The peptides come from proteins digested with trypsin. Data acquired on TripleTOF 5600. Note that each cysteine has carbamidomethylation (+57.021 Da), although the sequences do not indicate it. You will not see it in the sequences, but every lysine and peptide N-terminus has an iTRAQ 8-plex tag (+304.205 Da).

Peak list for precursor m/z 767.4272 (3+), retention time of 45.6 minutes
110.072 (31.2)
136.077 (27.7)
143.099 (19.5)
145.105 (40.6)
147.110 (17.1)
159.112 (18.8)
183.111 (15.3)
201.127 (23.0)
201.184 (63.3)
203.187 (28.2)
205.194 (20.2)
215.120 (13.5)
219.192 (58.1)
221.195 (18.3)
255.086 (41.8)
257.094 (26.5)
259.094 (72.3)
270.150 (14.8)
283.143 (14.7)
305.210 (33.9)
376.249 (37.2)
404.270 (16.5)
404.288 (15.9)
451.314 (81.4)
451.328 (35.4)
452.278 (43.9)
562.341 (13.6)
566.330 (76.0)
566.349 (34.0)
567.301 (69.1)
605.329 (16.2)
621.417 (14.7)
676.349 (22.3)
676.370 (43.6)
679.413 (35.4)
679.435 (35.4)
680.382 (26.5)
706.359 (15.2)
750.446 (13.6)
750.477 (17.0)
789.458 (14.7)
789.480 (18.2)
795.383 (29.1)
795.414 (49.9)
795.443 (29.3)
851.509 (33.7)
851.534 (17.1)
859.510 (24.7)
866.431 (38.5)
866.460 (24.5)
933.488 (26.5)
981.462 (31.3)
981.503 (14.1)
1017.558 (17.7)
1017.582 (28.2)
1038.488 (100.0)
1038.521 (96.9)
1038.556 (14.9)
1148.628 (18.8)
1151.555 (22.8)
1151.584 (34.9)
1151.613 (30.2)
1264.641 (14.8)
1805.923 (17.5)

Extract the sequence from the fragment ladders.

Taking the precursor at m/z 767.4272 with its charge of 3+, we get a neutral mass of 2299.260 Da.

y ions in order from the C-terminus, measured from water plus a proton (19.018):
y1 451.314: +432.296 = K(+304.21)
y2 566.349: +115.035 = D
y3 679.435: +113.086 = L/I
y4 750.477: +71.042 = A
y5 851.509: +101.032 = T
From: last y ion; to: whole peptide (MH+); difference: 1448.76 = a gap, left open

Take a proton (1.007) as the start and read the b series from the N-terminus:
b1 452.278: +451.271 = F with the terminal +304.21
b2 567.301: +115.023 = D
b3 680.382: +113.081 = L/I
b4 795.414: +115.032 = D
b5 866.460: +71.046 = A

The complement of y 851.509 lies 583.31 from b 866.460: a gap, left open

From these steps alone: FDLDA[583.31 Da]TALDK. Read L as L or I.

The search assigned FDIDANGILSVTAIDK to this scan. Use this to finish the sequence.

583.31 Da is NGILSV, whose residues add up to 583.333.
Whole peptide: calculated 2299.288 Da, measured 2299.260.

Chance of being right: 99%
Ion assignments: 451.31 [y1]; 566.35 [y2]; 679.44 [y3]; 750.48 [y4]; 851.51 [y5]; 452.28 [b1]; 567.30 [b2]; 680.38 [b3]; 795.41 [b4]; 866.46 [b5]; 305.21 [cleaved tag]